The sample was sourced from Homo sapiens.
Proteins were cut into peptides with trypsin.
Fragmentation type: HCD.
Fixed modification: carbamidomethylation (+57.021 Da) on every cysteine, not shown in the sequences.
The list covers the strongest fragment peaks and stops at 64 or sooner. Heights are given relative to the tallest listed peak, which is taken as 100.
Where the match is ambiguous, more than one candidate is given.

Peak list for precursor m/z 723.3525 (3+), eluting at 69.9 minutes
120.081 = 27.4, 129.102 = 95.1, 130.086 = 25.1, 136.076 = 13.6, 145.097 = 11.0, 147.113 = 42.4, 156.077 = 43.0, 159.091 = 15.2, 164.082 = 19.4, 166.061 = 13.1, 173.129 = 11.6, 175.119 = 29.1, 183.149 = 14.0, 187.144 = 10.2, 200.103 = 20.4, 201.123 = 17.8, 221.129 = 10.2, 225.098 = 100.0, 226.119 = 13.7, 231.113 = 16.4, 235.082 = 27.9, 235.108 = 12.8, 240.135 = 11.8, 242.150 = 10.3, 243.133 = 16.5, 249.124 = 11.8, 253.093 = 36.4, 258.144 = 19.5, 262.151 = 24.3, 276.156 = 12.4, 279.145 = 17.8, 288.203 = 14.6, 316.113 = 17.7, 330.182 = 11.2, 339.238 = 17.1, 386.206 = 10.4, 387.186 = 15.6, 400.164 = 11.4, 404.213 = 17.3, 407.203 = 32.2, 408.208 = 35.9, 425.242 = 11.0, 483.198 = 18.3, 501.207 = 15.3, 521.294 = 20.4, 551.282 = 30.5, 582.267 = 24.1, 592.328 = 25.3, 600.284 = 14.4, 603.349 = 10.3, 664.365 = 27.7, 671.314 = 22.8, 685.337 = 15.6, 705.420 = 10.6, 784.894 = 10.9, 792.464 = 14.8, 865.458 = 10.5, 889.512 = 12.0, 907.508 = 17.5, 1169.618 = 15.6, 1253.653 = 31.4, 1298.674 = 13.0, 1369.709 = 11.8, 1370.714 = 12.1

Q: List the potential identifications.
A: {"N[+0.9840]HFTVAQAEDFDKLFQEK": 0.90}

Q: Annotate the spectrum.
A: y1 147.11; y2 276.16; y3 404.21; y4 551.28; y5 664.37; y6 792.46; y11++ 685.34; y13++ 784.89; b2 253.09; b3 400.16; b4 501.21; b5 600.28; b6 671.31; y1-H2O 129.10; y1-NH3 130.09; y2-H2O 258.14; y3-H2O 386.21; y3-NH3 387.19; b2-H2O 235.08; b4-H2O 483.20; b5-H2O 582.27; a2 225.10; int TV-CO 173.13; int AQ 200.10; int TV 201.12; int FT-CO 221.13; int FT-H2O 231.11; int FT 249.12; int AED 316.11; Imm-F 120.08

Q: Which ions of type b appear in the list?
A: b2, b3, b4, b5 and b6.

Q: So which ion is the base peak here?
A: For m/z 225.098, the assignment is a2: the first 2 residues (NH), charge 1+, minus CO.

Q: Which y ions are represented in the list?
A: y1, y2, y3, y4, y5, y6, y11 and y13.